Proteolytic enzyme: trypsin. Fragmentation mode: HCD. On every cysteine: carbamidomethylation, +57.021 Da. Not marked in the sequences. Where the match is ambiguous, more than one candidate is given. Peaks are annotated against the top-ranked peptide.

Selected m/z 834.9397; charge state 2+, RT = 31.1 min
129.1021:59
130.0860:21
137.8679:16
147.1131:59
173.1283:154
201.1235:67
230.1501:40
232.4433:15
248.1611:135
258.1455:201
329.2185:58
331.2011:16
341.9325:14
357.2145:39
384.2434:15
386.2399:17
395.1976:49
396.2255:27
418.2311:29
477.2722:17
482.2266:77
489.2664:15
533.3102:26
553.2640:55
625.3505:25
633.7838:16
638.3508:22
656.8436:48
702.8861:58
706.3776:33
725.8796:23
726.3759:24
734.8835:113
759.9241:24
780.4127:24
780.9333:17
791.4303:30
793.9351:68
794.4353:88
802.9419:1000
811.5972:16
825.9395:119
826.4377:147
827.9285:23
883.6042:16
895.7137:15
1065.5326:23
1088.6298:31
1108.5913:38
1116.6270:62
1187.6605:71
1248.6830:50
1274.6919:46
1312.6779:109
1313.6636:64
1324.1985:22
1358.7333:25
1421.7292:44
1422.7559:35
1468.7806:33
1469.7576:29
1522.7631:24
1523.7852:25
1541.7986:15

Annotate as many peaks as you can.
m/z 147.1131: y1 +K
m/z 248.1611: y2 +T
m/z 395.1976: y3 +M[+15.9949]
m/z 482.2266: y4 +S
m/z 553.2640: y5 +A
m/z 1108.5913: y10
m/z 1312.6779: y12 +GF
m/z 656.8436: y12^2
m/z 706.3776: y13^2 +V
m/z 1468.7806: y14 +G
m/z 734.8835: y14^2
m/z 791.4303: y15^2 +L
m/z 201.1235: b2 +SL
m/z 258.1455: b3 +G
m/z 357.2145: b4 +V
m/z 1116.6270: b11
m/z 1187.6605: b12 +A
m/z 1274.6919: b13 +S
m/z 1421.7292: b14 +M[+15.9949]
m/z 1522.7631: b15 +T
m/z 129.1021: y1-H2O
m/z 130.0860: y1-NH3
m/z 331.2011: y3-CH4SO
m/z 418.2311: y4-CH4SO
m/z 489.2664: y5-CH4SO
m/z 1248.6830: y12-CH4SO
m/z 702.8861: y14-CH4SO^2
m/z 725.8796: y14-H2O^2
m/z 726.3759: y14-NH3^2
m/z 396.2255: b5-H2O
m/z 173.1283: a2
m/z 230.1501: a3
m/z 329.2185: a4
m/z 1088.6298: a11
m/z 802.9419: precursor-CH4SO^2
m/z 825.9395: precursor-H2O^2
m/z 826.4377: precursor-NH3^2

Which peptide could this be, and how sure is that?
1. SLGVGFATRQVASM[+15.9949]TK: 0.99